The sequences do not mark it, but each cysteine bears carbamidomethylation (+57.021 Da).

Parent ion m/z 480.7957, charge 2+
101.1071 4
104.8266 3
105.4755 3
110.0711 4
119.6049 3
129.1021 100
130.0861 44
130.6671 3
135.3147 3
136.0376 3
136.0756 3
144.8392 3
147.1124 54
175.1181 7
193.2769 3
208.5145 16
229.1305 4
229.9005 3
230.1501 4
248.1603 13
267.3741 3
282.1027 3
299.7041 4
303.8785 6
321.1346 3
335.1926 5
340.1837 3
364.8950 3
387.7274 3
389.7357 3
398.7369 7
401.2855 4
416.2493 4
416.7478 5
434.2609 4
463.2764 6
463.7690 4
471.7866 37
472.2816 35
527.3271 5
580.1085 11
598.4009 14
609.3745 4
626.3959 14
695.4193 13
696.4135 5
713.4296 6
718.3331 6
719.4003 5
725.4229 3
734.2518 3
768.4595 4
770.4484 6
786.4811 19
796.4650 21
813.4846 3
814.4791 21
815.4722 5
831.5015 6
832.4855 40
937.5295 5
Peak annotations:
101.1071	a1
129.1021	y1-H2O
130.0861	y1-NH3
147.1124	y1
230.1501	y2-H2O
248.1603	y2
335.1926	y3
398.7369	b7-H2O(2+)
416.2493	y4-H2O
416.7478	y7(2+)
434.2609	y4
471.7866	parent-H2O(2+)
472.2816	parent-NH3(2+)
527.3271	b4
598.4009	a5
609.3745	b5-NH3
626.3959	b5
695.4193	b6-H2O
713.4296	b6
719.4003	y6
786.4811	a7
796.4650	b7-H2O
814.4791	b7
832.4855	y7
Ranked matches: {"KLREVSTK": 0.99}
Modifications: none
Elemental formula: C41H77N13O13
Theoretical neutral mass: 959.5764 Da
Explained intensity: 75%
Cleavages seen: 6 of 7
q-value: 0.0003
Protein's organism: Homo sapiens

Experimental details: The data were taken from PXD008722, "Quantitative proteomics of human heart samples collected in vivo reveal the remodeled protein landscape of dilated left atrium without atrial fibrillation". Species of origin: Homo sapiens. Conditions of this sample: material: right atrium biopsy; clinical group: mitral valve regurgitation; fraction: 4. The peptides come from proteins digested with trypsin. MS/MS on Q Exactive, fragmentation by HCD.